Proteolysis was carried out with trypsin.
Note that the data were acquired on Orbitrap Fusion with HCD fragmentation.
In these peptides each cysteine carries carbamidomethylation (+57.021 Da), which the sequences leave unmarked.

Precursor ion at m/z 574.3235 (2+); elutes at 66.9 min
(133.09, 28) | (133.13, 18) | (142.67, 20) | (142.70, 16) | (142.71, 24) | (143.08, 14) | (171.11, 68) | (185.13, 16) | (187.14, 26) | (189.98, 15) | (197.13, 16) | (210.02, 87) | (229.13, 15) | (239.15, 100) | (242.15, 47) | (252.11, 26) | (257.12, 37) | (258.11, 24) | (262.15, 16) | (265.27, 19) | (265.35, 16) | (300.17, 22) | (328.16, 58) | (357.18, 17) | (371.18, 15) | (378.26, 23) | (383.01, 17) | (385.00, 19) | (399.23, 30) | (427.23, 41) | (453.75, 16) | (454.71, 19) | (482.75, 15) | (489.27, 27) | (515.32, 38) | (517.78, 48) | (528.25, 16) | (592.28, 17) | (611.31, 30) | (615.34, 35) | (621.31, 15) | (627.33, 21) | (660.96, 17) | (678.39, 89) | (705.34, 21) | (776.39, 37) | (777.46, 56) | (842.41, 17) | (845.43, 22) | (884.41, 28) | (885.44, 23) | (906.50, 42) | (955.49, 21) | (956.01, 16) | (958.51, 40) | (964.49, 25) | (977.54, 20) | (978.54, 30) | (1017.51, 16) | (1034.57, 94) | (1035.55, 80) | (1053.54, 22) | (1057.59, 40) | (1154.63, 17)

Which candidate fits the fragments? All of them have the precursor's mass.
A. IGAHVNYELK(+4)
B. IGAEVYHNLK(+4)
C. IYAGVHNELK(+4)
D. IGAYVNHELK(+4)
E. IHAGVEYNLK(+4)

Chosen: B (IGAEVYHNLK(+4)). Match counts for b and y ions: 9 for A, 13 for B, 3 for C, 9 for D and 4 for E.

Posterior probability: 0.99
Fragment assignments: y_1-H2O 133.13, b_2 171.11, b_3 242.15, internal GAE 258.11, internal GAEV 357.18, y_3 378.26, y_7 2+ 453.75, y_8 2+ 489.27, y_4 515.32, y_9 2+ 517.78, y_5 678.39, y_6 777.46, b_8 884.41, y_7 906.50, y_8 977.54, y_9 1034.57